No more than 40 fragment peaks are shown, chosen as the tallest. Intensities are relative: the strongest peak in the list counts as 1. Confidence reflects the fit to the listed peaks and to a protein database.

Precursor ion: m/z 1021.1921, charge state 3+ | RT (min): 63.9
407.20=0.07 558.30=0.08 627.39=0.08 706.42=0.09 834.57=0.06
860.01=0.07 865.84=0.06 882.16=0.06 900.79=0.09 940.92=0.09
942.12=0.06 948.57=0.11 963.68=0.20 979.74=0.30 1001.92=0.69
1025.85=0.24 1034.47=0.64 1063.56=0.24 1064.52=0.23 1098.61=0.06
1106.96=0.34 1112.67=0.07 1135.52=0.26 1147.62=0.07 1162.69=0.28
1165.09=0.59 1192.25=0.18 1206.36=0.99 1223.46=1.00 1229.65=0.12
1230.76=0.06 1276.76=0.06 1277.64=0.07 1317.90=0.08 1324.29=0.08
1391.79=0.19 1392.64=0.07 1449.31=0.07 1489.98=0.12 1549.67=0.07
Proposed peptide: LGLPVFDVQEMITNLDNVDNGAEGLLFK
Confidence in the match: very likely, 90%
Elemental formula: C137H217N33O44S
Calculated mass: 3060.5478 Da
Error: +2.2 ppm
Matched intensity: 19%
Bonds covered: 11 of 27
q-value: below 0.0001
Explained peaks:
y3	407.20
b6	627.39
y6	706.42
y8	834.57
y9	948.57
y10	1063.56
b10	1098.61
y11	1162.69
b11	1229.65
b11 isotope	1230.76
y12	1276.76
y13	1391.79
y13 isotope	1392.64
b27-H2O++	1449.31

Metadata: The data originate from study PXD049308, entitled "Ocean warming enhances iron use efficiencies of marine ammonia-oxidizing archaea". The material is from Nitrosopumilus maritimus SCM1. The study asks how growth temperature and iron availability interact to shape iron requirements and iron use efficiency in the marine ammonia-oxidizing archaeon Nitrosopumilus maritimus SCM1. Cultures were grown at 23, 27 and 32 °C under low-iron (250 nM) and high-iron (1.25 µM) conditions, and whole-cell proteomes were compared. Recorded for this sample: strain: SCM1; material: whole cells; medium: trace metal clean medium with 1 mM ammonia. Digestion enzyme: trypsin. MS used: Orbitrap Fusion. MS2 resolution: low (0.5 m/z tolerance).